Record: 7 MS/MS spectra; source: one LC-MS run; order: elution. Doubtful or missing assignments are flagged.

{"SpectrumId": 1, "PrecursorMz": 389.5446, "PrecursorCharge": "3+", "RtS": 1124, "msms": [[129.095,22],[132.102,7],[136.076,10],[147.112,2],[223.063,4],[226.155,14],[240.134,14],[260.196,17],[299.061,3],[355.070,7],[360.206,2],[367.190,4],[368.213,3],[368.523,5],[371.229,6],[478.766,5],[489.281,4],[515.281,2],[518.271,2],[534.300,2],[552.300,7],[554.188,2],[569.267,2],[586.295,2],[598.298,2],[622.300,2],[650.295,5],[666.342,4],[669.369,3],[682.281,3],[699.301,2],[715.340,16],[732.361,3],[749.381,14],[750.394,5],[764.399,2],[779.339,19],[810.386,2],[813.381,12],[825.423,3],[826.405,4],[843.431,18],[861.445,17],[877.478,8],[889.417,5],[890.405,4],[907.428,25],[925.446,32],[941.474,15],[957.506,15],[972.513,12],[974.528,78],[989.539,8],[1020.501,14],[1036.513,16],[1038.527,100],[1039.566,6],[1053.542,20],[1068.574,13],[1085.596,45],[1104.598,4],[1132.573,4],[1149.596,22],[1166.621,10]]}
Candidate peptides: {"KPKM[Oxidation]NYEKL": "near certain, 98%"}
Assignments: {"132.102": "y(1)", "136.076": "imm Y", "226.155": "b(2)", "260.196": "y(2)", "368.213": "precursor-64^3+", "371.229": "y(3)-18", "518.271": "b(8)^2+", "552.300": "y(4)", "554.188": "int(M[Oxidation]NYE)", "598.298": "b(5)-17", "650.295": "int(PKM[Oxidation]NY)", "666.342": "y(5)", "749.381": "y(6)-64", "779.339": "int(PKM[Oxidation]NYE)", "813.381": "y(6)", "843.431": "b(7)-64", "877.478": "y(7)-64", "889.417": "b(7)-18", "890.405": "b(7)-17", "907.428": "b(7)", "941.474": "y(7)", "974.528": "y(8)-64", "1038.527": "y(8)", "1166.621": "precursor"}

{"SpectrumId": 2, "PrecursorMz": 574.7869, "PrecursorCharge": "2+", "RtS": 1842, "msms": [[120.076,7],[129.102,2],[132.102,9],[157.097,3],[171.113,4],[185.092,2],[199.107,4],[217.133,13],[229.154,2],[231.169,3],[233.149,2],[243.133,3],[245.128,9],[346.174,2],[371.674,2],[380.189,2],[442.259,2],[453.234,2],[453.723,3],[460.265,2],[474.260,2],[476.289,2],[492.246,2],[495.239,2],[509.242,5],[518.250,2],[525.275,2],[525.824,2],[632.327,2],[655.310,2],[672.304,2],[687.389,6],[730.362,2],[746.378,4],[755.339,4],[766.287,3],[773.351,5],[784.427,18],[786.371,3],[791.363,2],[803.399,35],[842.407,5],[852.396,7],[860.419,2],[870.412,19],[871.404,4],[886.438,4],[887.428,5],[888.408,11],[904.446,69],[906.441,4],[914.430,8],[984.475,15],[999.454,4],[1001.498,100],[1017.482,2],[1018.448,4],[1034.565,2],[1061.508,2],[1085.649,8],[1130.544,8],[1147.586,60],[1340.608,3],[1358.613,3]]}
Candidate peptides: {"FPTGNRESQL": "near certain, 98%"}
Assignments: {"132.102": "y(1)", "171.113": "int(PT-28)", "199.107": "int(PT)", "217.133": "a(2)", "243.133": "y(2)-17", "245.128": "b(2)", "346.174": "b(3)", "492.246": "y(9)-18^2+", "509.242": "b(9)^2+", "655.310": "int(PTGNRE)", "746.378": "y(6)", "786.371": "y(7)-17", "803.399": "y(7)", "871.404": "b(8)-18", "886.438": "y(8)-18", "887.428": "y(8)-17", "904.446": "y(8)", "984.475": "y(9)-17", "999.454": "b(9)-18", "1001.498": "y(9)", "1017.482": "b(9)"}

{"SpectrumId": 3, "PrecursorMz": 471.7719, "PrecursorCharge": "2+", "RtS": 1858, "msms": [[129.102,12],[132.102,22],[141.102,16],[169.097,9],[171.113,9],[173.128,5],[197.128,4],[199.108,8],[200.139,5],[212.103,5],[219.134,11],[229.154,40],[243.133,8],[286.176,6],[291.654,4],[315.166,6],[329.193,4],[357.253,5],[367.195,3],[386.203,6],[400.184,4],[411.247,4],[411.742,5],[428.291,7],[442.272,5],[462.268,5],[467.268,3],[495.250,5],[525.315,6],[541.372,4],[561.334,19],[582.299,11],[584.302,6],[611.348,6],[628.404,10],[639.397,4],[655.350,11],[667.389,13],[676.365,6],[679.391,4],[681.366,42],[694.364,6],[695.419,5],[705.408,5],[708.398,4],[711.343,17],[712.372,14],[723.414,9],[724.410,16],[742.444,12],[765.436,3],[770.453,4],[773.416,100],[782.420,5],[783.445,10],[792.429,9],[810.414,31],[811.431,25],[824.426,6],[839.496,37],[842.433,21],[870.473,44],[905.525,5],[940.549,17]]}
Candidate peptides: {"TARLPQGSL": "very likely, 90%"}
Assignments: {"132.102": "y(1)", "219.134": "y(2)", "329.193": "b(3)", "386.203": "y(4)-18", "442.272": "b(4)", "639.397": "a(6)", "667.389": "b(6)", "724.410": "b(7)", "770.453": "y(7)"}

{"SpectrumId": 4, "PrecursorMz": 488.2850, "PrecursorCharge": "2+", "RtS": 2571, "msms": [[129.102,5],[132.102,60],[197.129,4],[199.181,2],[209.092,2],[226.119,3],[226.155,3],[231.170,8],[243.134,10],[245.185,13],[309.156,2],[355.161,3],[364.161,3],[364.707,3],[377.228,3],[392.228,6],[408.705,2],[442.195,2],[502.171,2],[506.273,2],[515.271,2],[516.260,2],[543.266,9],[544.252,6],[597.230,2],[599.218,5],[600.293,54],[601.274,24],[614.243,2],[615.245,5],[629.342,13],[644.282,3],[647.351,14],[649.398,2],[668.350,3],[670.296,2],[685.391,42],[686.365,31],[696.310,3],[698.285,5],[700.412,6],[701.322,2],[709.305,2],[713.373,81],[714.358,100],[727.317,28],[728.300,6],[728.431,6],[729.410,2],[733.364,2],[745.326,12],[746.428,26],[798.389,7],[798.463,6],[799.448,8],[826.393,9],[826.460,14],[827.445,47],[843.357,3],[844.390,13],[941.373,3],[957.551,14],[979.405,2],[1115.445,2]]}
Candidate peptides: {"QPTPHGLLL": "likely, 80%", "something else": "long shot, 20%"}
Assignments: {"132.102": "y(1)", "209.092": "b(2)-17", "226.119": "b(2)", "245.185": "y(2)", "309.156": "b(3)-18", "543.266": "b(5)-18", "544.252": "b(5)-17", "600.293": "b(6)-18", "601.274": "b(6)-17", "649.398": "y(6)", "713.373": "b(7)-18", "714.358": "b(7)-17", "826.460": "b(8)-18", "827.445": "b(8)-17"}

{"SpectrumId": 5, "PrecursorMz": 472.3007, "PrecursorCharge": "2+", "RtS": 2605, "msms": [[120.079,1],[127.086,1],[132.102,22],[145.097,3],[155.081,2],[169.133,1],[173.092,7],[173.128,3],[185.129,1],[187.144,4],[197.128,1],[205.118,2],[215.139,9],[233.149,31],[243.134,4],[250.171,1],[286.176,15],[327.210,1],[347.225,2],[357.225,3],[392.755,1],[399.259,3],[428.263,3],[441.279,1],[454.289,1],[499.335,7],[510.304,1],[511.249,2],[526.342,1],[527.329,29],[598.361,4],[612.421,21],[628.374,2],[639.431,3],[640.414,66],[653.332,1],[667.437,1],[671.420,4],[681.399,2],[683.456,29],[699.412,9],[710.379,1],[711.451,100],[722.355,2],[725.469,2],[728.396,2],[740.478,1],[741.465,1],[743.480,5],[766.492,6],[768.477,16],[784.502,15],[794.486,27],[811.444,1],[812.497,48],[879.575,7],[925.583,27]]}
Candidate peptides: {"TVRAVIATL": "near certain, 98%"}
Assignments: {"132.102": "y(1)", "145.097": "int(AT-28)", "155.081": "int(AT-18)", "173.092": "int(AT)", "173.128": "a(2)", "185.129": "int(IA)", "215.139": "y(2)-18", "233.149": "y(2)", "286.176": "y(3)-18", "347.225": "b(7)-18^2+", "357.225": "b(3)", "399.259": "y(4)-18", "428.263": "b(4)", "499.335": "a(5)", "510.304": "b(5)-17", "527.329": "b(5)", "612.421": "a(6)", "640.414": "b(6)", "683.456": "a(7)", "711.451": "b(7)", "725.469": "y(7)-18", "743.480": "y(7)", "784.502": "a(8)", "794.486": "b(8)-18", "812.497": "b(8)"}

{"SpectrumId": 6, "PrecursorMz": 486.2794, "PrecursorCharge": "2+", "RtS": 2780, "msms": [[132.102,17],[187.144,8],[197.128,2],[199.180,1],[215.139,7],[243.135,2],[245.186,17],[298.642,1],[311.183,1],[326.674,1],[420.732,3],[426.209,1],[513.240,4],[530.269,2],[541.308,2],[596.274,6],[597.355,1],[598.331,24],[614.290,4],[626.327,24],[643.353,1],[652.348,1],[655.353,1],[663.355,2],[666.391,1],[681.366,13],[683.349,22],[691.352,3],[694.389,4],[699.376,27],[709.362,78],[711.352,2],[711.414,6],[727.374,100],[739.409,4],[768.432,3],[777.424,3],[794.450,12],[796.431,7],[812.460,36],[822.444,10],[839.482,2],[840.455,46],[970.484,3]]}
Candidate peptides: {"GPRDSITLL": "very likely, 95%"}
Assignments: {"132.102": "y(1)", "187.144": "int(IT-28)", "197.128": "int(IT-18)", "215.139": "int(IT)", "245.186": "y(2)", "311.183": "b(3)", "420.732": "b(8)^2+", "426.209": "b(4)", "513.240": "b(5)", "598.331": "a(6)", "626.327": "b(6)", "699.376": "a(7)", "709.362": "b(7)-18", "727.374": "b(7)", "812.460": "a(8)", "822.444": "b(8)-18", "840.455": "b(8)"}

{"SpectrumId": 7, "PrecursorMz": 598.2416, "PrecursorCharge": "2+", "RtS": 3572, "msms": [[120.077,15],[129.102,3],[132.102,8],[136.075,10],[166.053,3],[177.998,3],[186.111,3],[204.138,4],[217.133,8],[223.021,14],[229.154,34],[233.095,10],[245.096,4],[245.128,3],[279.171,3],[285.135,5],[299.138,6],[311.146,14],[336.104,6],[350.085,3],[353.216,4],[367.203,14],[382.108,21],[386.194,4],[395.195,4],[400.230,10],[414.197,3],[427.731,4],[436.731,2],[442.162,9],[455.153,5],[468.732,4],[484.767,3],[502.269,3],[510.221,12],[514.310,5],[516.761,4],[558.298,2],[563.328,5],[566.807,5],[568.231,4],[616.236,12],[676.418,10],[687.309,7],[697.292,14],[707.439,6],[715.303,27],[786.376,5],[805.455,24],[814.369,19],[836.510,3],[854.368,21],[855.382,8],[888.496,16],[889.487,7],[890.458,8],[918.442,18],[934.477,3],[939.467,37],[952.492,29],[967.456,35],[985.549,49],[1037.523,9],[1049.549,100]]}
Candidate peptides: no confident match
A peptide near this m/z would explain some peaks: FPM[Oxidation]ELRQFL (2+, m/z 598.81): y(1) 132.102, b(2) 245.128, y(2) 279.171, y(4) 563.328, y(5) 676.418, y(6) 805.455, y(7) 952.492, y(8) 1049.549

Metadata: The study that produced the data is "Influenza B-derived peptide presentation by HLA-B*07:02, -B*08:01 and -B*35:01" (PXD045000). Sample origin: Homo sapiens. The sample: strain: C1R.B*07:02; material: B-lymphoblastoid cells; genotype: transfected with HLA-B*07:02; treatment: uninfected; extract: HLA class I peptides immunopurified with W6/32 antibody; fraction: pool 2. The peptides under study were measured in the absence of a protease digestion step. Source instrument: Q Exactive.